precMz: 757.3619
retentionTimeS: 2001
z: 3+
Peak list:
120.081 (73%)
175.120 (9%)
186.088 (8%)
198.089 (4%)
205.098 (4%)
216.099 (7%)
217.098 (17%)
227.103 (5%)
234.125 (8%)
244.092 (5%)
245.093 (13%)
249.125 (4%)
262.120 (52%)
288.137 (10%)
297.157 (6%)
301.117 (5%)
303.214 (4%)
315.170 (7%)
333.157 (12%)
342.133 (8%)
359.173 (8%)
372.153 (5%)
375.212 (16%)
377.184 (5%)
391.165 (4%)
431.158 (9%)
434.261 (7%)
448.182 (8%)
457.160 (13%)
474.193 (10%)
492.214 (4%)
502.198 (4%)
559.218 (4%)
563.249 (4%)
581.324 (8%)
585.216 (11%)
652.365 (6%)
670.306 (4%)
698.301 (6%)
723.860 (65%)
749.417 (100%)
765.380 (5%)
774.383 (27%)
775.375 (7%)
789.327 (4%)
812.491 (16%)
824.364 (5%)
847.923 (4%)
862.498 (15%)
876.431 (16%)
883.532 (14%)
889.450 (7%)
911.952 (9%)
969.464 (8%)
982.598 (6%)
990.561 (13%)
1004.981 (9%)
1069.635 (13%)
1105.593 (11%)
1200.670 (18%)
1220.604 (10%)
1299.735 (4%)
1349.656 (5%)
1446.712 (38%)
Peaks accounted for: [(175.12, "y1"), (303.21, "y2"), (434.26, "y3"), (581.32, "y4"), (652.37, "y5"), (749.42, "y6"), (375.21, "y6^2+"), (862.50, "y7"), (990.56, "y8"), (1105.59, "y9"), (1220.60, "y10"), (1349.66, "y11"), (1446.71, "y12"), (723.86, "y12^2+"), (774.38, "y13^2+"), (847.92, "y14^2+"), (876.43, "y15^2+"), (911.95, "y16^2+"), (969.46, "y17^2+"), (1004.98, "y18^2+"), (262.12, "b2"), (333.16, "b3"), (448.18, "b4"), (824.36, "b8"), (765.38, "y13-H2O^2+"), (245.09, "b2-NH3"), (431.16, "b4-NH3"), (502.20, "b5-NH3"), (559.22, "b6-NH3"), (234.13, "a2"), (186.09, "int. NA"), (205.10, "int. GF"), (227.10, "int. PE"), (244.09, "int. DQ"), (249.13, "int. FT"), (301.12, "int. NAD"), (342.13, "int. PED"), (372.15, "int. NADA"), (377.18, "int. AGFT"), (391.17, "int. DAGF"), (457.16, "int. PEDD"), (585.22, "int. PEDDQ"), (698.30, "int. PEDDQL"), (120.08, "immonium F")]
Best match: FNADAGFTPEDDQLPAFMKR (confidence 0.99)
Modifications: none | Calculated mass: 2269.0474 Da | Mass error: +7.3 ppm | Matched intensity: 79% | Protein match: Aldehyde:ferredoxin oxidoreductase, tungsten-containing (aor, Q72CV4) | Residues: 535-554 | Precursor neutral mass: 2269.064 Da | Order not fixed by the main ion series: F1-N2
Another precursor seems to contribute: NTVMSVAPAVIDAVK (2+), giving b2 216.10, b3 315.17, y8 812.49, y9 883.53, y10 982.60, y11 1069.64, y12 1200.67, y13 1299.74

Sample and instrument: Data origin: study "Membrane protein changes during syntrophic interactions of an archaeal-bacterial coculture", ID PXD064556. The study covers Nitratidesulfovibrio vulgaris str. Hildenborough and Methanococcus maripaludis S2. Sample conditions: material: whole cells; medium: CCMA medium, anaerobic, 37 °C; time: stationary phase. Proteolysis: trypsin. The peptide ions were fragmented by HCD; the mass spectrometer was Orbitrap Exploris 480.